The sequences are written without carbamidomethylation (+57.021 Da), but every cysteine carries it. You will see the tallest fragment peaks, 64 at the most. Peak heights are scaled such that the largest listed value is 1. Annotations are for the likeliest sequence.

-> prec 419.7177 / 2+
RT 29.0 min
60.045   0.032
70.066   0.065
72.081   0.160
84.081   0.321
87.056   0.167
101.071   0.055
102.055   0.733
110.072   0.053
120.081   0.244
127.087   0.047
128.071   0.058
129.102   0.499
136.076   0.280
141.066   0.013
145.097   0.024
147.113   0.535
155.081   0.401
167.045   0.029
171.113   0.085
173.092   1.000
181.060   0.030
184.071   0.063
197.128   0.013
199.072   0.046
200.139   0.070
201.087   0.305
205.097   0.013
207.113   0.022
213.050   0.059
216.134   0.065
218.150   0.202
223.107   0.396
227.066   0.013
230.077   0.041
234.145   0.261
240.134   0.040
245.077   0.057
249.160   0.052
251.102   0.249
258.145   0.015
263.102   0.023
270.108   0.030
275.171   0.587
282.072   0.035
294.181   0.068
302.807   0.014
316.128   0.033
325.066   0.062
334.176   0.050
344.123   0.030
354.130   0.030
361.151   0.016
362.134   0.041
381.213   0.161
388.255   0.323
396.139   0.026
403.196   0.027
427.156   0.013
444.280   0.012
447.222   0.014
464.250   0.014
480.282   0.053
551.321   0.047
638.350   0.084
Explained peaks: 147.113 [y1 +K]; 218.150 [y2 +A]; 275.171 [y3 +G]; 388.255 [y4 +L]; 551.321 [y5 +Y]; 638.350 [y6 +S]; 201.087 [b2 +AE]; 129.102 [y1-H2O]; 200.139 [y2-H2O]; 258.145 [y3-NH3]; 270.108 [b3-H2O]; 173.092 [a2]; 334.176 [int(YLG)]; 60.045 [imm(S)]; 84.081 [imm(K-NH3)]; 102.055 [imm(E)]; 136.076 [imm(Y)]
Top hit: AESYLGAK [near certain, 99%]
Mods: none
Elemental formula: C37H59N9O13
Monoisotopic mass: 837.4232 Da
Error: -2.8 ppm
Share of listed intensity explained: 59%
Bond coverage: 6 of 7
Precursor neutral mass: 837.421 Da
Specificity: one end was not made by the enzyme
Stretches of unproven order: A1-E2

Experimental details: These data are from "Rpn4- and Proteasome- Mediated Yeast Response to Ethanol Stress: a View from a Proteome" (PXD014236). The sample was obtained from Saccharomyces cerevisiae. Sample details: medium: YPD. Cleaved with trypsin. The spectra were recorded on Q Exactive HF.